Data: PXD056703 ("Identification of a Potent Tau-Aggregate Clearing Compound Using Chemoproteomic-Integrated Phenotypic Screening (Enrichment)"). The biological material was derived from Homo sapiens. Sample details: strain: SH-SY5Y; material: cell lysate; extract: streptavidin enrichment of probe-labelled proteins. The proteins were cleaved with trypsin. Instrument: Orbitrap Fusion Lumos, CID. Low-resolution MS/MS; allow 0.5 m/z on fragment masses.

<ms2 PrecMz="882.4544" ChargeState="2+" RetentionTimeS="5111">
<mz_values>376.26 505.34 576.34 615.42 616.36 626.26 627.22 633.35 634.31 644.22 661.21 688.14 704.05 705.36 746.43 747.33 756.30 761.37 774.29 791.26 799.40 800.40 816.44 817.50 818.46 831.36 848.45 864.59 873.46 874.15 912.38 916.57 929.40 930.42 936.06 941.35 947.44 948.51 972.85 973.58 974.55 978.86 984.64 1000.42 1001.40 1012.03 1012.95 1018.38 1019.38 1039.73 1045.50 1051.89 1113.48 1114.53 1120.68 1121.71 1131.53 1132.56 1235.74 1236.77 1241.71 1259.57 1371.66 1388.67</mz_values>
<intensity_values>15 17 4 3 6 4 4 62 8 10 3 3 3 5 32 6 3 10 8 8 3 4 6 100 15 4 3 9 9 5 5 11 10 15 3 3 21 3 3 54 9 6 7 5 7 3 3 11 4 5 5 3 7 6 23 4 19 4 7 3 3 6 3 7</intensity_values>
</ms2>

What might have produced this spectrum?
IEDGNDFGVAIQEK[TMT6plex]
Confidence: confident
Runners-up: none found

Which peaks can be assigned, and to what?
376.26 y1, 505.34 y2, 633.35 y3, 746.43 y4, 817.50 y5, 916.57 y6, 973.58 y7, 1120.68 y8, 1235.74 y9, 704.05 y11(2+), 761.37 y12(2+), 644.22 b6, 791.26 b7, 848.45 b8, 947.44 b9, 1018.38 b10, 1131.53 b11, 1259.57 b12, 1388.67 b13, 615.42 y3-18, 799.40 y5-18, 800.40 y5-17, 626.26 b6-18, 774.29 b7-17, 831.36 b8-17, 929.40 b9-18, 930.42 b9-17, 1000.42 b10-18, 1001.40 b10-17, 1113.48 b11-18, 1241.71 b12-18, 1371.66 b13-17, 873.46 prec-18(2+), 634.31 y3 13C, 747.33 y4 13C, 818.46 y5 13C, 948.51 b9 13C, 974.55 y7 13C, 1019.38 b10 13C, 1121.71 y8 13C, 1132.56 b11 13C, 1236.77 y9 13C

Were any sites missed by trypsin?
None were missed.

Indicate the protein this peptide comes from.
Proteasome activator complex subunit 2 (PSME2, Q9UL46), residues 132 to 145.